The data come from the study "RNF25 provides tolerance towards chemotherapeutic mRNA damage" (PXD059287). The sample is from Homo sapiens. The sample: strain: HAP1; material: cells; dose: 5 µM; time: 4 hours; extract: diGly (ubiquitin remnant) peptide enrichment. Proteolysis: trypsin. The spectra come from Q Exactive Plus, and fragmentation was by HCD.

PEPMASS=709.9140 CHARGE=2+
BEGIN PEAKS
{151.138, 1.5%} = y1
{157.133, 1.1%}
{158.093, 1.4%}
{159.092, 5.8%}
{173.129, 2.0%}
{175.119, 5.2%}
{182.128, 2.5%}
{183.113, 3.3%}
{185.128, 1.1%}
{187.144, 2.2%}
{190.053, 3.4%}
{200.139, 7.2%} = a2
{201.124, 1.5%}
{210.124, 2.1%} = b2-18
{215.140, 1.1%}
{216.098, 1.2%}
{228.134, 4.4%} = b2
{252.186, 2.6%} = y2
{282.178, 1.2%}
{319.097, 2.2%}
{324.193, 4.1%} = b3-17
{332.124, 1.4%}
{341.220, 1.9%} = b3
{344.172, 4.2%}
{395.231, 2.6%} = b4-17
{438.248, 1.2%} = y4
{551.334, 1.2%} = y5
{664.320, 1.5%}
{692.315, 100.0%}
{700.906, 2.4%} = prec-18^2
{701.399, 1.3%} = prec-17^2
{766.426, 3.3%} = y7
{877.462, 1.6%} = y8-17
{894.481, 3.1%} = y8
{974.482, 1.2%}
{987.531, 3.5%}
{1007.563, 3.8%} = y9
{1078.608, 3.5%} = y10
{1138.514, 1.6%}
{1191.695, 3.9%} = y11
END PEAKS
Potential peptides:
1) QVLALQSQLADTK(+4), almost certain
Mods: a SILAC label on K13
Theoretical neutral mass: 1417.8079 Da
Cleavages seen: 9 of 12
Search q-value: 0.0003
Protein: Myosin-10 (MYH10, P35580)
Protein positions: 1365-1377
Protein's organism: Homo sapiens
Precursor neutral mass: 1417.813 Da
Order not shown by the fragments: Q1-V2, S7-Q8, A10-D11